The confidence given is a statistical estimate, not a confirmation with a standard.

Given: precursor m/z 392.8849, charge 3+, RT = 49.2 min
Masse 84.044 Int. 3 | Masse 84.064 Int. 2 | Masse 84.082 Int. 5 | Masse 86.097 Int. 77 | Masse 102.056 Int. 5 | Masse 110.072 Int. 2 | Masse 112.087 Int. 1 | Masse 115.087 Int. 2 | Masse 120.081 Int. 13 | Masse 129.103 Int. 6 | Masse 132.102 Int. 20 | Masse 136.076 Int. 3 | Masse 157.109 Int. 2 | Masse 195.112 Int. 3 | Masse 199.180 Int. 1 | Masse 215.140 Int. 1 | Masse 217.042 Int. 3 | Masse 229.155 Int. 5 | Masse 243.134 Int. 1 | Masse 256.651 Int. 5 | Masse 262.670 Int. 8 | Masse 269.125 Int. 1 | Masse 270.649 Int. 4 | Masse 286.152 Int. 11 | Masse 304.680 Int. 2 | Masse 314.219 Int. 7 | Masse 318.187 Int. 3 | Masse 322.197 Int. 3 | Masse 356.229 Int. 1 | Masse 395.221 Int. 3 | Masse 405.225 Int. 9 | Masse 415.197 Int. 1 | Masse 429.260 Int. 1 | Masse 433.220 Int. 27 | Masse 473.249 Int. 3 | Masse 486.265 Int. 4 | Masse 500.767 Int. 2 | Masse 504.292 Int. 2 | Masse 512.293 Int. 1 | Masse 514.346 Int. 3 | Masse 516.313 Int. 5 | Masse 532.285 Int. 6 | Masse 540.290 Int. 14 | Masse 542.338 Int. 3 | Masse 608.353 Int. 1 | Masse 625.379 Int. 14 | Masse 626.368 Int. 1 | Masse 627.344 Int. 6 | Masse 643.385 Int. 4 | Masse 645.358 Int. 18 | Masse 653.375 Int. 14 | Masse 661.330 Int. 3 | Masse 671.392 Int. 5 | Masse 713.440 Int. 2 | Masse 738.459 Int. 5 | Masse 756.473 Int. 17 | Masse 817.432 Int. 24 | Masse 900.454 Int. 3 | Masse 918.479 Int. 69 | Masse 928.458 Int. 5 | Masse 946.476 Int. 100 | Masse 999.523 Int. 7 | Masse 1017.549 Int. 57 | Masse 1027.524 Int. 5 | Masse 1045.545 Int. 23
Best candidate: REFVEREVI
Match confidence: secure
Alternative assignments: none found
Formula: C52H85N15O16
Calculated mass: 1175.6299 Da
Explained intensity: 74%
Cleavages seen: 7 of 8
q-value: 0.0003
Marked peaks: E-H2O immonium = 84.044 | L/I immonium = 86.097 | E immonium = 102.056 | R-NH3 immonium = 112.087 | F immonium = 120.081 | y1 = 132.102 | b2-NH3 = 269.125 | b2 = 286.152 | a3 = 405.225 | internal ERE = 415.197 | b3 = 433.220 | a4 = 504.292 | y4 = 516.313 | b4 = 532.285 | y5-H2O = 627.344 | y5 = 645.358 | b5 = 661.330 | b6 = 817.432 | a7 = 918.479 | b7-H2O = 928.458 | b7 = 946.476 | a8 = 1017.549 | b8-H2O = 1027.524 | b8 = 1045.545

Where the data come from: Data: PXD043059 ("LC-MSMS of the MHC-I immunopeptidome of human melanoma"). Species sampled: Homo sapiens. Data were acquired on peptides that had not been treated with a protease. Instrument = orbitrap.